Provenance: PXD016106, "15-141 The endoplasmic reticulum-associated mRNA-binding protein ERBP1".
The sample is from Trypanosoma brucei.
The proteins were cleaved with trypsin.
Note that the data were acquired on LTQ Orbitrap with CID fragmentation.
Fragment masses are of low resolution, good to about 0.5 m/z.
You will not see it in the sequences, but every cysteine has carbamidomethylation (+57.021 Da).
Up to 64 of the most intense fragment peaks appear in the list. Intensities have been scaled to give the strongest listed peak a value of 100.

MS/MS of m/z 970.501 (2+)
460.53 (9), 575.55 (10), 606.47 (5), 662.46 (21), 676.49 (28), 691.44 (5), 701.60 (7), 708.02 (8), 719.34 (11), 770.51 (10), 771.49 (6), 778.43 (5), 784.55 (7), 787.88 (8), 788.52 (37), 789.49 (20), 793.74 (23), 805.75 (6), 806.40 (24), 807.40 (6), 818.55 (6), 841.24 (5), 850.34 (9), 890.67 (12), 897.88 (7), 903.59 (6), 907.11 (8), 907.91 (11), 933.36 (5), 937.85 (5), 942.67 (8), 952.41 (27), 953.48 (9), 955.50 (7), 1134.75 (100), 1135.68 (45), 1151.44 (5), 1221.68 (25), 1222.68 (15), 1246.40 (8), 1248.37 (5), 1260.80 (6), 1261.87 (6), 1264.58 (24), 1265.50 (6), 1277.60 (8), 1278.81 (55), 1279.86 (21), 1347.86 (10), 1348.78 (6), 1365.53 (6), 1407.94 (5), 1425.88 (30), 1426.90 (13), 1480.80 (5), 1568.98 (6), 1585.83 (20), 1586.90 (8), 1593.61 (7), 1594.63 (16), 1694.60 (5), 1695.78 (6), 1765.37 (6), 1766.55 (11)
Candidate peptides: {"GALICFGSPFTLTDLTAR": "almost certain"}
Modifications: only the fixed ones
Calculated mass: 1938.9873 Da
Backbone bonds with an ion: 11 of 17
Observed mass: 1938.987 Da
Order not shown by the fragments: G1-L3, T11-L12, L15-R18
Interpreted peaks:
460.53	y4
575.55	y5
662.46	b6
676.49	y6
691.44	a7
701.60	b7-H2O
719.34	b7
778.43	a8
784.55	y14-H2O++
788.52	b8-H2O
793.74	y14++
806.40	b8
807.40	b8 13C
850.34	y15++
890.67	y8
903.59	b9
1134.75	y10
1135.68	y10 13C
1221.68	y11
1222.68	y11 13C
1260.80	y12-H2O
1264.58	b12
1265.50	b12 13C
1278.81	y12
1279.86	y12 13C
1347.86	b13-H2O
1348.78	b13-H2O 13C
1407.94	y13-H2O
1425.88	y13
1426.90	y13 13C
1480.80	b14
1568.98	y14-NH3
1585.83	y14
1586.90	y14 13C